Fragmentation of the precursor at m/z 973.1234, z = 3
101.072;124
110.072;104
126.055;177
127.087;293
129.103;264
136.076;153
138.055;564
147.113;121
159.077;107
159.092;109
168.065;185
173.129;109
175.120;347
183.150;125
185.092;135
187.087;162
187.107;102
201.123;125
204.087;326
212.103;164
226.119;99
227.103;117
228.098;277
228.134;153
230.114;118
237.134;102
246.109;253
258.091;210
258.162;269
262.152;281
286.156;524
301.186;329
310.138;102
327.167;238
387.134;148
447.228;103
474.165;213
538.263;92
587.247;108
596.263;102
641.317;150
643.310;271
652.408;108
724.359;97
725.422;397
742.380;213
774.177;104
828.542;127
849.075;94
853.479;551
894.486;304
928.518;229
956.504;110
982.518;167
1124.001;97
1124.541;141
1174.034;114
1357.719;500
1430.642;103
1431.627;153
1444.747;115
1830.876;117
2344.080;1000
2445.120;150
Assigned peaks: y1 147.113; y3 301.186; y7 725.422; y9 853.479; y10 982.518; y22++ 1124.001; y23 2344.080; y24 2445.120; b2 159.077; b3 246.109; y1-H2O 129.103; b3-H2O 228.098; b4-H2O 327.167; int GAP 226.119; immonium Q 101.072
Peptide call: TGSVQTPPDLESSEEVDAAEGAPEVVGPK with a sodium ion in place of a proton (+21.982 Da) (unlocalised)
ID confidence: toss-up
Alternatives: none in contention

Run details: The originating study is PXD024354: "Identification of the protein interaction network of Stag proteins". Sample: Homo sapiens. The sample: strain: HCT116 RAD21-mAID-mClover OsTIR1; material: chromatin-bound protein immunoprecipitate. The protease used was trypsin. Run on Q Exactive. Fragments with a clear isotope pattern were recalculated as singly charged ions.